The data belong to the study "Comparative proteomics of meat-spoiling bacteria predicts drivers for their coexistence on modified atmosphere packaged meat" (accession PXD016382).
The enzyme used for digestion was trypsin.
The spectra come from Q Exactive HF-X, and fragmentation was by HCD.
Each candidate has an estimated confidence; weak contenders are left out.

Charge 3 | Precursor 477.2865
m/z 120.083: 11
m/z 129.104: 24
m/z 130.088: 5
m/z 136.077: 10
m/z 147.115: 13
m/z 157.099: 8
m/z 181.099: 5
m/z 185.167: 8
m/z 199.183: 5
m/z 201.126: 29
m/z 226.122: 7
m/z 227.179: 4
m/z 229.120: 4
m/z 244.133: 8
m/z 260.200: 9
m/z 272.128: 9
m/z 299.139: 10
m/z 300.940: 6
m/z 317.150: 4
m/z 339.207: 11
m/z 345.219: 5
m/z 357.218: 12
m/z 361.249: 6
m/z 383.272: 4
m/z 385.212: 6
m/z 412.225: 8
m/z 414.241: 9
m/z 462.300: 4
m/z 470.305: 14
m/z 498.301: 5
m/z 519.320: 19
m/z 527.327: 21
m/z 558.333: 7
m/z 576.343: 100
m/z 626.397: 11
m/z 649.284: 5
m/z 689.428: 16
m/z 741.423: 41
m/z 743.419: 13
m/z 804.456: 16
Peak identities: 147.115 = y(1), 260.200 = y(2), 361.249 = y(3), 462.300 = y(4), 519.320 = y(5), 576.343 = y(6), 689.428 = y(7), 345.219 = y(7)^2, 804.456 = y(8), 244.133 = b(2), 357.218 = b(3), 470.305 = b(4), 527.327 = b(5), 626.397 = b(6), 741.423 = b(7), 129.104 = y(1)-18, 130.088 = y(1)-17, 558.333 = y(6)-18, 226.122 = b(2)-18, 339.207 = b(3)-18, 157.099 = GV internal, 199.183 = LI-28 internal, 201.126 = DL-28 internal, 227.179 = LI internal, 229.120 = DL internal, 272.128 = GVD internal, 317.150 = GGTT internal, 383.272 = LIGV internal, 385.212 = IGVD internal
Shortlist:
- DKLIGVDLGGTTIK (confidence 99%)
Modified residues: none | Chemical formula: C63H112N16O21 | Monoisotopic mass: 1428.8188 Da | Mass error: +13.2 ppm | Bonds covered: 12 of 13 | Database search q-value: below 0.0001 | Order not shown by the fragments: D1-K2